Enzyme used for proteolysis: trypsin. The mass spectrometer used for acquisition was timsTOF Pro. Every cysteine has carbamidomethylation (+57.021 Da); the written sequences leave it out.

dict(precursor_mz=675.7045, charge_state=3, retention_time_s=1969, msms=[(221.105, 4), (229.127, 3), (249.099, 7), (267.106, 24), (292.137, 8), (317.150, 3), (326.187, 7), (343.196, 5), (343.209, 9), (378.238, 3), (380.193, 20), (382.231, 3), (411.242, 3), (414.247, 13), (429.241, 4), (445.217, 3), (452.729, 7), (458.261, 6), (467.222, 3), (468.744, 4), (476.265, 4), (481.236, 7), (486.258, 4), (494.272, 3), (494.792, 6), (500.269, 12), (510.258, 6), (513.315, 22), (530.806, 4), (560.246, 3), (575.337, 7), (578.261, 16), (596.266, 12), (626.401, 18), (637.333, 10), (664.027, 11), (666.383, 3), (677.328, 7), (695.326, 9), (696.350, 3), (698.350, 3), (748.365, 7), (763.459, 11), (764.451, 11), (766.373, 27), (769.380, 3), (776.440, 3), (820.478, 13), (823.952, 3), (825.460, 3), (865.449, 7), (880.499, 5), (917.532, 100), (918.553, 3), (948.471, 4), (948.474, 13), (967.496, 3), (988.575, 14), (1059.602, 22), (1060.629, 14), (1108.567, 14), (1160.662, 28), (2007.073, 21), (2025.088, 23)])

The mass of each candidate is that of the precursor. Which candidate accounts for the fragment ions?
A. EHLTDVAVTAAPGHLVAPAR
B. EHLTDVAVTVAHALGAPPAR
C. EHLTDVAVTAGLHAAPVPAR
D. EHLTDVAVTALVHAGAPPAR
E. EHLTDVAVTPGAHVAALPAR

(A)
Totals of matched b and y ions: 20 for A, 11 for B, 12 for C, 12 for D and 10 for E.

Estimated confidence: high, 99%
Identified fragments: 229.13 is y2-NH3, 249.10 is b2-H2O, 267.11 is b2, 326.19 is y3-NH3, 343.20 is internal-AVTA, 343.21 is y3, 380.19 is b3, 382.23 is y7 2+, 414.25 is y4, 467.22 is internal-HLTD, 481.24 is b4, 494.79 is y10 2+, 510.26 is b10-H2O 2+, 513.32 is y5, 578.26 is b5-H2O, 596.27 is b5, 626.40 is y6, 677.33 is b6-H2O, 695.33 is b6, 748.37 is b7-H2O, 763.46 is y7, 766.37 is b7, 820.48 is y8, 865.45 is b8, 917.53 is y9, 948.47 is b9-H2O, 988.58 is y10, 1059.60 is y11, 1108.57 is b11, 1160.66 is y12, 2025.09 is precursor